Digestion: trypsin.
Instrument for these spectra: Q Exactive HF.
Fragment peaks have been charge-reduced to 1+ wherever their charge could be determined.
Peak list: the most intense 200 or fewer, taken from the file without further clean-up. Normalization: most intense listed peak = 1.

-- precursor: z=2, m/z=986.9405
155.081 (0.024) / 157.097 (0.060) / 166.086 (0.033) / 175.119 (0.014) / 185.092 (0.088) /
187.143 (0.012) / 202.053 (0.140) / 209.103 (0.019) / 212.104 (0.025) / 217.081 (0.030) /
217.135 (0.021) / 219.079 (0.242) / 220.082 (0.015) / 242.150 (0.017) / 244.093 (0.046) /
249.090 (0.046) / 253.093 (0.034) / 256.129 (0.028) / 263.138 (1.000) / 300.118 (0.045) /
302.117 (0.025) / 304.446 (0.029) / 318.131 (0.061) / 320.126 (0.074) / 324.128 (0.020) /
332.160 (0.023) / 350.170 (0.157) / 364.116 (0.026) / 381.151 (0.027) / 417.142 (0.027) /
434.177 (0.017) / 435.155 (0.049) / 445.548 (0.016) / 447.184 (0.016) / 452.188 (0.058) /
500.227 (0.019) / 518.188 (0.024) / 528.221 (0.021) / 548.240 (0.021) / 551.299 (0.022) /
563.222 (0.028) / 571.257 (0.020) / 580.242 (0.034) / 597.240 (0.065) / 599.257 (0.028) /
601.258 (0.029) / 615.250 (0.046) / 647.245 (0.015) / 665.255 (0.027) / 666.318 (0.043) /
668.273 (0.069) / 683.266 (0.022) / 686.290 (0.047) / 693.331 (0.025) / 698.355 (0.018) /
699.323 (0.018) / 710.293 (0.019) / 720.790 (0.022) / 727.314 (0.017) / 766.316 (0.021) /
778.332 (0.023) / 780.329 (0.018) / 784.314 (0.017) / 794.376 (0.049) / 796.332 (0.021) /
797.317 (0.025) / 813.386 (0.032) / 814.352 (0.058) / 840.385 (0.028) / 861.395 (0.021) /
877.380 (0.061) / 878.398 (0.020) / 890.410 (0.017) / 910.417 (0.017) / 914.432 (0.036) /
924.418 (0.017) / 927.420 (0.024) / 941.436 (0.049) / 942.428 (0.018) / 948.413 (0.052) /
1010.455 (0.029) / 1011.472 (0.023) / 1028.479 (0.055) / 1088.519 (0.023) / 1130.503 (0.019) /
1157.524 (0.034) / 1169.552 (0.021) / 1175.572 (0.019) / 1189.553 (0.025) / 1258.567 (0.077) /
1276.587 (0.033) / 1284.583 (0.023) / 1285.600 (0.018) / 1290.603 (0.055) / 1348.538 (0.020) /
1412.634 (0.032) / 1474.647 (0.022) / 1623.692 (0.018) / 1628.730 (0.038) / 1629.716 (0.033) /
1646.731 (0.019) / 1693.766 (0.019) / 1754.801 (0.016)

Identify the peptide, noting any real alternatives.
AM(ox)TDTFTLQAHDQFSPF 0.99

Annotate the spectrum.
b2-CH4SO = 155.081 | int. SP-CO = 157.097 | y1 = 166.086 | int. SP = 185.092 | int. AH = 209.103 | int. TD = 217.081 | b2 = 219.079 | b2 isotope = 220.082 | int. LQ = 242.150 | int. DQ = 244.093 | int. M(ox)T = 249.090 | int. HD = 253.093 | b3-CH4SO = 256.129 | y2 = 263.138 | b3-H2O = 302.117 | b3 = 320.126 | int. AHD = 324.128 | y3-H2O = 332.160 | y3 = 350.170 | int. M(ox)TD = 364.116 | int. HDQ = 381.151 | b4-H2O = 417.142 | b4 = 435.155 | int. QAHD = 452.188 | b5-H2O = 518.188 | int. HDQF = 528.221 | b6-H2O = 665.255 | b6 = 683.266 | b7 = 784.314 | y7 = 877.380 | y8 = 948.413 | b11-CH4SO = 1169.552 | y10 = 1189.553 | b12-CH4SO = 1284.583 | y11 = 1290.603 | b13-CH4SO = 1412.634 | b14 = 1623.692 | b15-CH4SO = 1646.731 | y15 = 1754.801

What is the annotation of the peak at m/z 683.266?
Ion b6 is the peak at m/z 683.266: the first 6 residues (AMTDTF), charge 1+.

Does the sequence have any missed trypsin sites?
No, none.